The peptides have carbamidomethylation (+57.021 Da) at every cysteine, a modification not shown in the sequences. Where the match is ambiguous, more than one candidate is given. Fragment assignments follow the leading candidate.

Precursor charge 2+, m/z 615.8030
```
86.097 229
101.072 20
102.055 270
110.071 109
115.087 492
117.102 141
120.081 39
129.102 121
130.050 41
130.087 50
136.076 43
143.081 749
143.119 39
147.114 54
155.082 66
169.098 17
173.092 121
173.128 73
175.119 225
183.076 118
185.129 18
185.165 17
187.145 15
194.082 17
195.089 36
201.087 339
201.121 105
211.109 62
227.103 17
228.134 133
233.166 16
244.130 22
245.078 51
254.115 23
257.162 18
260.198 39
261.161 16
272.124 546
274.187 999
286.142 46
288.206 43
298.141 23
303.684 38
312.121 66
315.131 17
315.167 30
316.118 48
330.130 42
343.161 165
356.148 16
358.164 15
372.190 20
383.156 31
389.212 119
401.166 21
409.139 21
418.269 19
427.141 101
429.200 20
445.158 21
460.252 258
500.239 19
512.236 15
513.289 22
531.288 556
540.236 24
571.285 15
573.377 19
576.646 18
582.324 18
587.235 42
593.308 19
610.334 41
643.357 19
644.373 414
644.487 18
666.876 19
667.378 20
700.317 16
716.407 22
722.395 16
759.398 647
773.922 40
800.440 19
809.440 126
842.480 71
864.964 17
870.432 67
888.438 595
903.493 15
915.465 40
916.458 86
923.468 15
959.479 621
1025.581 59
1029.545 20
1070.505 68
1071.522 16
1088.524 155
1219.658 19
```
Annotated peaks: 175.119 [y1 +R]; 274.187 [y2 +V]; 389.212 [y3 +D]; 460.252 [y4 +A]; 531.288 [y5 +A]; 644.373 [y6 +L]; 759.398 [y7 +D]; 888.438 [y8 +E]; 959.479 [y9 +A]; 1088.524 [y10 +E]; 143.081 [b2 +AA]; 272.124 [b3 +E]; 343.161 [b4 +A]; 587.235 [b6 +ED]; 700.317 [b7 +L]; 257.162 [y2-NH3]; 372.190 [y3-NH3]; 870.432 [y8-H2O]; 1070.505 [y10-H2O]; 254.115 [b3-H2O]; 115.087 [a2]; 244.130 [a3]; 315.167 [a4]; 173.092 [int. AE-CO]; 183.076 [int. AE-H2O]; 185.129 [int. LA]; 201.087 [int. AE]; 245.078 [int. ED]; 286.142 [int. ADV]; 312.121 [int. EAE-H2O]; 330.130 [int. EAE]; 401.166 [int. AEAE]; 429.200 [int. AEDL]; 445.158 [int. EAED]; 86.097 [immonium L/I]; 102.055 [immonium E]
Proposed peptide: AAEAEDLAADVR
Match confidence: high
PTMs: none | Chemical formula: C50H83N15O21 | Mass error: +2.2 ppm | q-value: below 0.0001 | Precursor neutral mass: 1229.591 Da | Order not fixed by the main ion series: none

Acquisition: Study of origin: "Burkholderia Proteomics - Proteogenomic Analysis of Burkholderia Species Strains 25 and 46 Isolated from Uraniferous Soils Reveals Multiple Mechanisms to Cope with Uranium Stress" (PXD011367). Sampled organism(s): Burkholderia sp. H5.7(2011). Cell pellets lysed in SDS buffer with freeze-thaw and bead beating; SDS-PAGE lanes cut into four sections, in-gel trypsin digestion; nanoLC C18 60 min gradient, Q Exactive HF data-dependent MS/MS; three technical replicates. Recorded for this sample: strain: SRS-46; genome: SAMN08567954; material: cells; treatment: uranyl nitrate; dose: 1000 µM uranium; time: 1 day; medium: 4 M medium with 0.04% yeast extract. The proteins were cleaved with trypsin.